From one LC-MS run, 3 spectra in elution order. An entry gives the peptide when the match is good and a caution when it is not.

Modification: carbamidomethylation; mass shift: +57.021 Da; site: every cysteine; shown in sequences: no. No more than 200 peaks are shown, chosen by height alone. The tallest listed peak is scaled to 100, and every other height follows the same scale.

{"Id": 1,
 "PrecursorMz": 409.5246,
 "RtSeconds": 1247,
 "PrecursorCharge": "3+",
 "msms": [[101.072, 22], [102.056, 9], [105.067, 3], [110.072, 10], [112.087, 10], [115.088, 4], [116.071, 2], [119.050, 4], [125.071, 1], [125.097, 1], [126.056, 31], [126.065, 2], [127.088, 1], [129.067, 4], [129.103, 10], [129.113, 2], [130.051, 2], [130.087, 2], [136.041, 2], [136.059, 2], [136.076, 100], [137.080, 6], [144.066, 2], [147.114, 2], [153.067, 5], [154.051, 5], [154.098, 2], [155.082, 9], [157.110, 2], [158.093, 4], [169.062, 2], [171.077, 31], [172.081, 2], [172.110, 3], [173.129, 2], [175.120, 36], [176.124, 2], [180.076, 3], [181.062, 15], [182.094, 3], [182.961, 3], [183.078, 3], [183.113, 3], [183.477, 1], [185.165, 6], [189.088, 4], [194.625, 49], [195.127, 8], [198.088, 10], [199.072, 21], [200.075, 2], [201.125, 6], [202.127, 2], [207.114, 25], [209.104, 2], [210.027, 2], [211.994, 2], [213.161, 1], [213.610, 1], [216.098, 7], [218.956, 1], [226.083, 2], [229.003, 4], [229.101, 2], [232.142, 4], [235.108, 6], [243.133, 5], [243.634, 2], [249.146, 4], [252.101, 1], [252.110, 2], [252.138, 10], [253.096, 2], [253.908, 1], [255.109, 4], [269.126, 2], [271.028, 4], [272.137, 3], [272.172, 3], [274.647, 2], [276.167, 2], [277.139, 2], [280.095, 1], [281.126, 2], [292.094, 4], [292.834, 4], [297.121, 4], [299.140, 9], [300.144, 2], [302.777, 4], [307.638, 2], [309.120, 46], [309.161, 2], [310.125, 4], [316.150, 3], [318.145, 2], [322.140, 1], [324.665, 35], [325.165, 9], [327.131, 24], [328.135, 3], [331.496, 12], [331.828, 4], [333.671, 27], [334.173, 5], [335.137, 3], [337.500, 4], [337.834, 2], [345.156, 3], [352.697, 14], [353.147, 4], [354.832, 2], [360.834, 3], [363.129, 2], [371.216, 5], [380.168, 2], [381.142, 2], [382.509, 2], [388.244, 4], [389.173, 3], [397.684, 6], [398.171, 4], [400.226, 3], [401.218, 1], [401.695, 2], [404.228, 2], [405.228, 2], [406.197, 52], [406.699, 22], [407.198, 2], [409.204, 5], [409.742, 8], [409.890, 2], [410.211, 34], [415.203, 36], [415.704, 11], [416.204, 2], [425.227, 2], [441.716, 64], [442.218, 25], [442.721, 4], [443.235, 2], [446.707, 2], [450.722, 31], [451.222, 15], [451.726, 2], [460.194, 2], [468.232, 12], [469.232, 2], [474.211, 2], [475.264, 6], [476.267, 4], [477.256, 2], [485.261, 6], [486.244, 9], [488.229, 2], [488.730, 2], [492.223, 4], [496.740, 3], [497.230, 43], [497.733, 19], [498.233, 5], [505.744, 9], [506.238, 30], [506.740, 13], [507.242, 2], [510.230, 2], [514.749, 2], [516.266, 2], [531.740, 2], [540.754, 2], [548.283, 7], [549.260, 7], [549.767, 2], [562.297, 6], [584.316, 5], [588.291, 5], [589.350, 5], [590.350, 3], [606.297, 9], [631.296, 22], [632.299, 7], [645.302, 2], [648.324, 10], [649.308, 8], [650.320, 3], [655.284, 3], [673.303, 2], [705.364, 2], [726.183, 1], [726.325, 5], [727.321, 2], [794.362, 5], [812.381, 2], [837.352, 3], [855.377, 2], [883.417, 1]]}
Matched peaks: 175.12 [y1 +R], 388.24 [y3 +GR], 194.63 [y3++], 485.26 [y4 +D(-h2o)], 243.13 [y4++], 648.32 [y5 +Y], 324.67 [y5++], 406.20 [y6++ +Y], 441.72 [y7++ +A], 505.74 [y8++ +Q], 337.50 [y8+++], 549.26 [y9++ +S], 157.11 [y1-H2O], 158.09 [y1-NH3], 371.22 [y3-NH3], 468.23 [y4-NH3], 631.30 [y5-NH3], 316.15 [y5-NH3++], 794.36 [y6-NH3], 397.68 [y6-NH3++], 496.74 [y8-H2O++], 497.23 [y8-NH3++], 540.75 [y9-NH3++], 199.07 [b2-H2O], 327.13 [b3-H2O], 398.17 [b4-H2O], 102.06 [a1], 189.09 [a2], 198.09 [int. SQ-H2O], 207.11 [int. AY-CO], 216.10 [int. SQ], 235.11 [int. AY], 474.21 [int. YD(-h2o)GR], 101.07 [Q immonium], 112.09 [R-NH3 immonium], 129.11 [R immonium], 136.08 [Y immonium], 137.08 [Y immonium iso1], 176.12 [y1 iso1], 195.13 [y3++ iso1], 200.08 [b2-H2O iso1], 243.63 [y4++ iso1], 325.17 [y5++ iso1], 328.14 [b3-H2O iso1], 337.83 [y8+++ iso1], 406.70 [y6++ iso1], 407.20 [y6++ iso2], 442.22 [y7++ iso1], 442.72 [y7++ iso2], 469.23 [y4-NH3 iso1], 497.73 [y8-NH3++ iso1], 498.23 [y8-NH3++ iso2], 632.30 [y5-NH3 iso1]
Hits:
  ESQAYYD(-h2o)GRR [90%]
Formula: C52H75N17O18
Observed mass: 1225.552 Da

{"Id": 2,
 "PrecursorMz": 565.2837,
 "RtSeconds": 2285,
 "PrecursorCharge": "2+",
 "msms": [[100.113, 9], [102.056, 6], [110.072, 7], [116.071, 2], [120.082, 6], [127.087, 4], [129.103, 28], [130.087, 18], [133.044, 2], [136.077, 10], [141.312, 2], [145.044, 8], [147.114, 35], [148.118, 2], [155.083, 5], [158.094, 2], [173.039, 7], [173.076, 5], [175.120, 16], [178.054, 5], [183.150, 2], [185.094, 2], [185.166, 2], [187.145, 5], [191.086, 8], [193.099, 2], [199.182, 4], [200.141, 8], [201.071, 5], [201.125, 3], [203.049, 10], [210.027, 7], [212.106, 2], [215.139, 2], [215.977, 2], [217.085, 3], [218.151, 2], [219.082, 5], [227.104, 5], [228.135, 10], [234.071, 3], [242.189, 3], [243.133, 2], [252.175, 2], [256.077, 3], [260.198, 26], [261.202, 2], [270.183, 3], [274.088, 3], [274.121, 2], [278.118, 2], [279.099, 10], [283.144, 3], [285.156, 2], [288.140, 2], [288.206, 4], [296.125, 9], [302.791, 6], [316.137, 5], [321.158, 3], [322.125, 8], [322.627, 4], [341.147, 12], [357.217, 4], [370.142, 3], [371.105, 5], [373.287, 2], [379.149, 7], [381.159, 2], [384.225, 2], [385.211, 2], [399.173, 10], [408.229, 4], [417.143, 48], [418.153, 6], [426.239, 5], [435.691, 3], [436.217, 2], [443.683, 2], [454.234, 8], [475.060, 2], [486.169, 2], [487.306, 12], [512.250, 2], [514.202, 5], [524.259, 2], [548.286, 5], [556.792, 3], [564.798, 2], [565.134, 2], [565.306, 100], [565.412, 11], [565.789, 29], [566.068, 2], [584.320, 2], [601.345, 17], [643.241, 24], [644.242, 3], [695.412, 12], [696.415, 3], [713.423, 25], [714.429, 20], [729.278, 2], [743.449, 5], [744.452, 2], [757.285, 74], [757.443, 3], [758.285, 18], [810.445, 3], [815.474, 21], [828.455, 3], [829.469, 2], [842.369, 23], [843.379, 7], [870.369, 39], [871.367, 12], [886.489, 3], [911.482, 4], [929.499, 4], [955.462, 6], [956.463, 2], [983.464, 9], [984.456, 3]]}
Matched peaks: 147.11 [y1 +K], 260.20 [y2 +I], 373.29 [y3 +I], 713.42 [y6 +PEN], 357.22 [y6++], 810.45 [y7 +D(-h2o)], 911.48 [y8 +T], 219.08 [b2 +M(ox)A], 417.14 [b4 +TD(-h2o)], 514.20 [b5 +P], 643.24 [b6 +E], 757.29 [b7 +N], 870.37 [b8 +I], 983.46 [b9 +I], 129.10 [y1-H2O], 130.09 [y1-NH3], 242.19 [y2-H2O], 695.41 [y6-H2O], 155.08 [b2-CH4SO], 201.07 [b2-H2O], 191.09 [a2], 955.46 [a9], 200.14 [int. NI-CO], 227.10 [int. PE], 228.14 [int. NI], 296.13 [int. TD(-h2o)P], 341.15 [int. PEN], 454.23 [int. PENI], 102.06 [E immonium], 148.12 [y1 iso1], 261.20 [y2 iso1], 644.24 [b6 iso1], 696.42 [y6-H2O iso1], 714.43 [y6 iso1], 758.29 [b7 iso1], 871.37 [b8 iso1], 956.46 [a9 iso1]
Hits:
  M(ox)ATD(-h2o)PENIIK [45%]
  M(ox)AT(-h2o)DPENIIK [35%]
The peaks do not settle the modification site.
Observed mass: 1128.553 Da

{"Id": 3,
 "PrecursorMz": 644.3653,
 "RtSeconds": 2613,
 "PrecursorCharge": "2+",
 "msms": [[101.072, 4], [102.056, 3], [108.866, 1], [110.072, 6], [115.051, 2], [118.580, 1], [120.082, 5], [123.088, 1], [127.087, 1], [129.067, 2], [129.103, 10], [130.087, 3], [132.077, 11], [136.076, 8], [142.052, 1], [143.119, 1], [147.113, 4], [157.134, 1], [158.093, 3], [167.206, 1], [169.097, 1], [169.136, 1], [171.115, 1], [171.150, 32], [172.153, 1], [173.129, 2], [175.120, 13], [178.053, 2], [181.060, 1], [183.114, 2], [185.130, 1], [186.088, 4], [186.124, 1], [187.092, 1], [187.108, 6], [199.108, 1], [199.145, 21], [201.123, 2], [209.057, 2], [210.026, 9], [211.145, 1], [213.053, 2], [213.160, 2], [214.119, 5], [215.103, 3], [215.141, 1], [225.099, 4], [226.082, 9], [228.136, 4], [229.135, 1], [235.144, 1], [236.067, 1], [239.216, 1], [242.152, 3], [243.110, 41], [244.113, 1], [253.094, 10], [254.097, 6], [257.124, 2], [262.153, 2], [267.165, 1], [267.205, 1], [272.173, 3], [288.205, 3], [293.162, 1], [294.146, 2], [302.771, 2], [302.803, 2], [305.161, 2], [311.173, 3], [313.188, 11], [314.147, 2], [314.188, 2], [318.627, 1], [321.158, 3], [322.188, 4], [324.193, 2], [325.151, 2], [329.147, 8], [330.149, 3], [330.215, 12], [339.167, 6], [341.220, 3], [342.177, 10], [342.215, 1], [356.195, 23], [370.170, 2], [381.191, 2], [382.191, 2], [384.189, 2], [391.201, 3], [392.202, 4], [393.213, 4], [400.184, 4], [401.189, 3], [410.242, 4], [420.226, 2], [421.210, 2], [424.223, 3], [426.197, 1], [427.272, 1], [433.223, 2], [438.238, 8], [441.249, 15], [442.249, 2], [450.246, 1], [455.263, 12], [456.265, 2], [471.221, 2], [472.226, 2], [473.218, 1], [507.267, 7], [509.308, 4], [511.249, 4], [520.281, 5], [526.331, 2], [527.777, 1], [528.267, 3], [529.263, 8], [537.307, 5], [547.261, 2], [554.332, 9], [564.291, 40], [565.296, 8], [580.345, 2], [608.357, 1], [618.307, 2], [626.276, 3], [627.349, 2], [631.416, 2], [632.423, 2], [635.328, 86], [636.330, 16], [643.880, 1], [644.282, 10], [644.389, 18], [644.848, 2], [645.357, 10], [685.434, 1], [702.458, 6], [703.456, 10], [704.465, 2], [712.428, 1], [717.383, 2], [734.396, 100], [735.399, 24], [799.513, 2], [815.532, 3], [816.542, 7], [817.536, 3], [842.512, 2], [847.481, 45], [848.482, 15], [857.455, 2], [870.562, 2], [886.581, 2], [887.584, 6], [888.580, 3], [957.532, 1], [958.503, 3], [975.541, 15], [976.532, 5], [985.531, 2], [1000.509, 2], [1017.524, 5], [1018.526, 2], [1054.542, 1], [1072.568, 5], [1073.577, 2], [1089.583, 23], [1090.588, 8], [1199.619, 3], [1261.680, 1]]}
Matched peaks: 175.12 [y1 +R], 322.19 [y2 +F], 450.25 [y3 +Q], 507.27 [y4 +G], 564.29 [y5 +G], 635.33 [y6 +A], 734.40 [y7 +V], 847.48 [y8 +L], 975.54 [y9 +Q], 1089.58 [y10 +N], 199.15 [b2 +VV], 313.19 [b3 +N], 441.25 [b4 +Q], 554.33 [b5 +L], 158.09 [y1-NH3], 305.16 [y2-NH3], 433.22 [y3-NH3], 547.26 [y5-NH3], 618.31 [y6-NH3], 424.22 [b4-NH3], 537.31 [b5-NH3], 171.15 [a2], 115.05 [int. GG], 129.07 [int. AG], 143.12 [int. VA-CO], 171.12 [int. VA], 186.09 [int. GQ], 186.12 [int. VN-CO], 213.16 [int. LV], 214.12 [int. VN], 228.14 [int. VAG], 242.15 [int. QL], 243.11 [int. NQ], 314.15 [int. AGGQ], 341.22 [int. QLV], 342.18 [int. VNQ], 356.20 [int. NQL], 455.26 [int. VNQL], 101.07 [Q immonium], 120.08 [F immonium], 172.15 [a2 iso1], 187.09 [int. GQ iso1], 244.11 [int. NQ iso1], 314.19 [b3 iso1], 442.25 [b4 iso1], 456.27 [int. VNQL iso1], 565.30 [y5 iso1], 636.33 [y6 iso1], 735.40 [y7 iso1], 848.48 [y8 iso1], 1090.59 [y10 iso1]
Hits:
  VVNQLVAGGQFR [99%]
Formula: C57H94N18O16
Observed mass: 1286.716 Da

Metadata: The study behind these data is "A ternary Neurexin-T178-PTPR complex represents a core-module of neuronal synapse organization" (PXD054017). Species in the dataset: Mus musculus and Rattus norvegicus. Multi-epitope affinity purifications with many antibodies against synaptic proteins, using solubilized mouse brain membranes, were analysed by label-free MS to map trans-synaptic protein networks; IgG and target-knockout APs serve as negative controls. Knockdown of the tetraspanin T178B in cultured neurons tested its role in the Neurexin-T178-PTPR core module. The peptides result from digestion with trypsin. The experiment used HCD for fragmentation.